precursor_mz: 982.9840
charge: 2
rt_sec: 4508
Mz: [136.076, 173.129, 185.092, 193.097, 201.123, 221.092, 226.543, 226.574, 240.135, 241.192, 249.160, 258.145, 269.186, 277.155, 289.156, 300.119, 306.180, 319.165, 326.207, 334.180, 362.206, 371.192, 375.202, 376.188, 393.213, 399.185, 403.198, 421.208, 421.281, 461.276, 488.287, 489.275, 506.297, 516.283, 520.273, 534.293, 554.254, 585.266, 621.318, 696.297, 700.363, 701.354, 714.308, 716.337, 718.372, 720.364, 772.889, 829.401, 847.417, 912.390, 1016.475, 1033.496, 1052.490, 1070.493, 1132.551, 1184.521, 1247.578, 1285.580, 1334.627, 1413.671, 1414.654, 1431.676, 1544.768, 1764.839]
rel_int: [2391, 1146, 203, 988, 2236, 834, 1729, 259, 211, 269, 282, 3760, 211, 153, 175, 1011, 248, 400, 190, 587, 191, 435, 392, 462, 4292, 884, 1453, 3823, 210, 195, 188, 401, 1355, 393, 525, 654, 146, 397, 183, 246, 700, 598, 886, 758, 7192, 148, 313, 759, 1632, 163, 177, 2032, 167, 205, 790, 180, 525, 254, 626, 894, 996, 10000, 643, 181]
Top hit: SLGYIPSDVWEPTGTNTK
Assignment confidence: high
Modified residues: none
Elemental formula: C88H133N21O30
Calculated mass: 1963.9527 Da
Share of listed intensity explained: 88%
Backbone bonds with an ion: 13 of 17
Precursor neutral mass: 1963.953 Da
Labelled peaks: [(1431.68, "y13"), (718.37, "b7"), (393.21, "a4"), (421.21, "b4"), (258.15, "b3"), (136.08, "imm(Y)"), (201.12, "b2"), (1033.50, "y9"), (847.42, "y8"), (403.20, "b4-H2O"), (506.30, "a5"), (173.13, "a2"), (300.12, "PSD internal"), (1414.65, "y13-NH3"), (193.10, "GY-CO internal"), (1413.67, "y13-H2O"), (714.31, "PSDVWE internal"), (399.19, "PSDV internal"), (221.09, "GY internal"), (1132.55, "y10"), (829.40, "y8-H2O"), (716.34, "y13++"), (700.36, "b7-H2O"), (534.29, "b5"), (1544.77, "y14"), (1334.63, "y12"), (701.35, "y7-NH3"), (1247.58, "b11"), (520.27, "y5"), (585.27, "PSDVW internal"), (516.28, "b5-H2O"), (772.89, "y14++"), (249.16, "YI-CO internal"), (240.14, "b3-H2O"), (185.09, "PS internal"), (362.21, "y3"), (621.32, "y6"), (1764.84, "y16"), (1016.48, "y9-NH3"), (277.16, "YI internal")]

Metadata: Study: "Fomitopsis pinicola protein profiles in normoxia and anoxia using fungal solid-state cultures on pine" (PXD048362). Species sampled: Fomitopsis pinicola. Enzyme: trypsin. The experiment used Orbitrap Exploris 480 as its mass spectrometer.